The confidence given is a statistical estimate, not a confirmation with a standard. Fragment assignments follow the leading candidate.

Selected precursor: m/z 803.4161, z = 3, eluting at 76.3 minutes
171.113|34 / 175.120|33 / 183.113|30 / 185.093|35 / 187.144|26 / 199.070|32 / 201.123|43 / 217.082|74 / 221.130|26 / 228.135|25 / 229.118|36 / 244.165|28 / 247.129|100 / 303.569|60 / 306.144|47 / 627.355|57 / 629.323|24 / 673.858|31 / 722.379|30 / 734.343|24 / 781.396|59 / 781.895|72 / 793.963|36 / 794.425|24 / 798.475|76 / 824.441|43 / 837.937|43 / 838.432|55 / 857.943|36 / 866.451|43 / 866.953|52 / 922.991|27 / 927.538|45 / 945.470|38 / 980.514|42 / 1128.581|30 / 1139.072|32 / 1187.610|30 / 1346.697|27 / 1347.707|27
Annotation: 229.118: y2-H2O, 247.129: y2, 629.323: b6, 673.858: b12++, 734.343: y7, 781.396: b14++, 781.895: b14++ M+1, 837.937: b15++, 838.432: b15++ M+1, 857.943: b16-NH3++, 866.451: b16++, 866.953: b16++ M+1, 922.991: b17++, 945.470: y17-H2O++, 980.514: b18++, 1128.581: b10, 1139.072: b21++, 1346.697: b12, 1347.707: b12 M+1
Possible peptides:
  KVGSEQKEELAFTNLGLDTTDL (fairly high)
Share of listed intensity explained: 49%
Backbone bonds with an ion: 10 of 21
Protein: Cadherin related family member 2 (CDHR2, A0ABI0NJ88)
Taxon: Bos taurus
Measured neutral mass: 2407.226 Da
Order not fixed by the main ion series: K1-Q6, K7-L10, A11-F12, T13-N14

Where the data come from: The biological source of the sample is Bos taurus. Recorded for this sample: strain: German Holstein; material: kidney cortex and medulla; medium: total mixed ration, 15% crude protein. The protease used was trypsin. MS used: Q Exactive HF.